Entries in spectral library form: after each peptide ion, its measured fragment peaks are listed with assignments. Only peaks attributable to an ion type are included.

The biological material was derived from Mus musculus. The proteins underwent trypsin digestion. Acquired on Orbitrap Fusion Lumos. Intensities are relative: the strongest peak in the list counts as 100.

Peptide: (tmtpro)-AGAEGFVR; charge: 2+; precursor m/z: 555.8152
112.087 6 R-17 immonium
120.080 48 F immonium
157.108 3 y_1-18
158.092 19 y_1-17
175.119 100 y_1
240.097 4 int. GAE-18
257.160 20 y_2-17
258.108 8 int. GAE
274.187 8 y_2
304.162 5 y_5^2+
305.214 37 cleaved tag
315.129 9 int. GAEG
334.139 6 int. EGF
348.256 8 a_1
376.251 16 b_1
404.228 7 y_3-17
421.255 4 y_3
433.272 17 b_2
461.249 8 y_4-17
476.314 4 a_3
478.276 74 y_4
504.309 24 b_3
605.356 5 a_4
607.319 5 y_5
615.346 4 b_4-18
633.351 21 b_4
678.355 5 y_6
690.372 50 b_5
718.351 4 y_7-17
735.377 14 y_7
809.445 23 a_6
837.440 28 b_6
1110.620 77 precursor
Reliability: 99%

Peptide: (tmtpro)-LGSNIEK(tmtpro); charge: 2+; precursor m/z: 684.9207
305.214 81 cleaved tag
390.303 26 a_1
418.297 42 b_1
451.319 100 y_1
475.319 11 b_2
534.356 5 a_3
562.351 17 b_3
580.362 21 y_2
676.393 42 b_4
693.446 12 y_3
761.483 12 a_5
789.477 17 b_5
894.518 4 y_5
918.520 18 b_6
951.542 20 y_6
1368.831 19 precursor
Reliability: 85%
Not ruled out: (tmtpro)-IGSNLEK(tmtpro) [10%]